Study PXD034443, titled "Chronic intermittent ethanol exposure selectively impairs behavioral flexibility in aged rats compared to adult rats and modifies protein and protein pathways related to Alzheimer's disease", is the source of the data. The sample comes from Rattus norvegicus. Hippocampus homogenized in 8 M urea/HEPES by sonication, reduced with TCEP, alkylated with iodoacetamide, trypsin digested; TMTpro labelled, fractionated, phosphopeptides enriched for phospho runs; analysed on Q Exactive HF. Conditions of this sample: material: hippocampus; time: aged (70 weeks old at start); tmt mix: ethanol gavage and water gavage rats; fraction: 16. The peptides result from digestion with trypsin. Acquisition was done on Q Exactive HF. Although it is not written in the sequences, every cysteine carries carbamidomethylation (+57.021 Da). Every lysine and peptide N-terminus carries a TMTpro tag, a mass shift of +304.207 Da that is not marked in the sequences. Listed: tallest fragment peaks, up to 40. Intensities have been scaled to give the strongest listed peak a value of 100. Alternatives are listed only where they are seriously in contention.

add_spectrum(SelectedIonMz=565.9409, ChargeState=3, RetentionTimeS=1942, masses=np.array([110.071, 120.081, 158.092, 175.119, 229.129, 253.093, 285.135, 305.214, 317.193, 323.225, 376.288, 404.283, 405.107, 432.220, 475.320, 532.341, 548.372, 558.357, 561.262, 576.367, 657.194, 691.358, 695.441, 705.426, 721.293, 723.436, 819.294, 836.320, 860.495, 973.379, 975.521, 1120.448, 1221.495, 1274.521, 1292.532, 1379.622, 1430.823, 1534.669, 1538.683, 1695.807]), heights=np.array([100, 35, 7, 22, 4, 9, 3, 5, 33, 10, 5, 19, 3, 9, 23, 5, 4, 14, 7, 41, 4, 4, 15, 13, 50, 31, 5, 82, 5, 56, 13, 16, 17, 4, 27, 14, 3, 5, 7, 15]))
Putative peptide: VATFHDCEDAAR
How sure: near certain, 99%
Modified residues: only the fixed ones
Precursor mass error: +0.1 ppm
Cleavages seen: 10 of 11
Species: Rattus norvegicus
Neutral mass: 1694.801 Da
Order not fixed by the main ion series: none
Marked peaks:
imm H 110.071
y7 836.320
y8 973.379
y6 721.293
b3 576.367
imm F 120.081
y3 317.193
b4 723.436
y11 1292.532
b2 475.320
y1 175.119
b1 404.283
y10 1221.495
y9 1120.448
prec 1695.807
a4 695.441
b3-H2O 558.357
b9 1379.622
b6 975.521
b4-H2O 705.426
internal HD 253.093
y4 432.220
y5 561.262
y1-NH3 158.092
a1 376.288
intact tag 305.214
b5 860.495
y7-NH3 819.294
a3 548.372
y11-H2O 1274.521
y2-NH3 229.129
internal DCE 405.107
internal FH 285.135